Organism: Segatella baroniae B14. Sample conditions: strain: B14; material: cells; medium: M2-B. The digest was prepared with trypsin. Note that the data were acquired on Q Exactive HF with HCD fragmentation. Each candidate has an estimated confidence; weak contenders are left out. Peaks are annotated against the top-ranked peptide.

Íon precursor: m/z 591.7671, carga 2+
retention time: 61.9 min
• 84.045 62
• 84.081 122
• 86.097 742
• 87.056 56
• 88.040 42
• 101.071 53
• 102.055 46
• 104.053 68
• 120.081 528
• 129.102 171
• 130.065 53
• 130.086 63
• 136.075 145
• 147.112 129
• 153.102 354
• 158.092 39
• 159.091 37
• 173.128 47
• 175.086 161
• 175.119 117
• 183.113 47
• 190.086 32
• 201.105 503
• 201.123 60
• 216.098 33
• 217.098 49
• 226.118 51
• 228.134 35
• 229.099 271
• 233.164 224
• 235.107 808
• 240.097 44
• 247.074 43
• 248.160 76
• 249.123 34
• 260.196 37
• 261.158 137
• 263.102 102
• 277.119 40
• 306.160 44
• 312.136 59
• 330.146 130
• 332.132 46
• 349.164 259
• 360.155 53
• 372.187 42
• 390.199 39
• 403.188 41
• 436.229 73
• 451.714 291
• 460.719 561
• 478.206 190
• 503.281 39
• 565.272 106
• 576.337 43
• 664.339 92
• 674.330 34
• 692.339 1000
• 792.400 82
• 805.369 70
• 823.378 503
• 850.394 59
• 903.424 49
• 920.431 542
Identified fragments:
| m/z | ion |
|---|---|
| 692.339 | y5 |
| 235.107 | a2 |
| 86.097 | imm L/I |
| 460.719 | y7^2+ |
| 920.431 | y7 |
| 120.081 | imm F |
| 201.105 | int(PM-28) |
| 823.378 | y6 |
| 451.714 | y7-18^2+ |
| 229.099 | int(PM) |
| 349.164 | y2 |
| 478.206 | y3 |
| 330.146 | int(PMT) |
| 175.119 | y1 |
| 263.102 | b2 |
| 805.369 | y6-18 |
| 104.053 | imm M |
| 84.045 | imm E-18 |
| 312.136 | int(PMT-18) |
| 360.155 | b3 |
| 102.055 | imm E |
| 88.040 | a1 |
| 403.188 | y6-18^2+ |
| 158.092 | y1-17 |
| 674.330 | y5-18 |
Peptide call: DFPMTLEC[Propionamide]R (90%)
Mods: propionamide on C8
Chemical formula: C50H79N13O16S2
Calculated monoisotopic mass: 1181.5209 Da
Precursor error: -1.1 ppm
Bonds covered: 6 of 8
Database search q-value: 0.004
Organism: Segatella baroniae
Stretches of unproven order: D1-F2, T5-L6